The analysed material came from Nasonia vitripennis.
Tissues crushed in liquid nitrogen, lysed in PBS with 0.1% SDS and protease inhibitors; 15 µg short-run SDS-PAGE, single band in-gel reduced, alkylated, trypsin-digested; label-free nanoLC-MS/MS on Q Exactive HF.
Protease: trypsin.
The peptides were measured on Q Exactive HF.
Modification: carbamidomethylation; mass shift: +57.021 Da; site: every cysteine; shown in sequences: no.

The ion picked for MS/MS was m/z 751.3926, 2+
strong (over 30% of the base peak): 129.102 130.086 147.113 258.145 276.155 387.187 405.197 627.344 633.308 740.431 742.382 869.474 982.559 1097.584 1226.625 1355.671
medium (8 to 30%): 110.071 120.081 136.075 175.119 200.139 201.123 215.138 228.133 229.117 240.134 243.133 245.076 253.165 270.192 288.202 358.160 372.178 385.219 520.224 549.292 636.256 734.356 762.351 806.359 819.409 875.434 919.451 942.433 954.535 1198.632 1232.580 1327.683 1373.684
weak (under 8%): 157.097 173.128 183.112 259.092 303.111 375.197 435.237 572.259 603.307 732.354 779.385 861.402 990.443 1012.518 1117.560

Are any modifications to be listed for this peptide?
No reportable modification.

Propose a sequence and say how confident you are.
IRDLELELDEEK [confident, 99%]

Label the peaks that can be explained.
b(9)	1097.58
y(1)-H2O	129.10
y(1)	147.11
b(7)	869.47
b(10)	1226.63
y(2)	276.16
b(11)	1355.67
y(2)-H2O	258.15
y(1)-NH3	130.09
y(3)-H2O	387.19
prec-H2O 2+	742.38
y(3)	405.20
b(5)	627.34
b(8)	982.56
y(5)	633.31
b(6)	740.43
y(4)	520.22
y(10)	1232.58
b(2)-NH3	253.17
int LE	243.13
y(7)	875.43
y(6)	762.35
int DE	245.08
b(3)	385.22
a(10)	1198.63
b(2)	270.19
int DLE	358.16
int LE-CO	215.14
int DL-CO	201.12
b(9) 2+	549.29
int ELE	372.18
int DL	229.12
int EE	259.09
b(7) 2+	435.24
y(9)	1117.56

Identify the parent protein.
Paramyosin (100114679, A0A7M7H8N9), residues 748 to 759.

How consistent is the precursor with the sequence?
Theoretical m/z = 751.3909, thus error = +2.3 ppm.

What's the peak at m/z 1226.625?
m/z 1226.625 is due to b(10), that is, the first 10 residues (IRDLELELDE), charge 1+.

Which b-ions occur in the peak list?
b2, b3, b5, b6, b7, b8, b9, b10 and b11.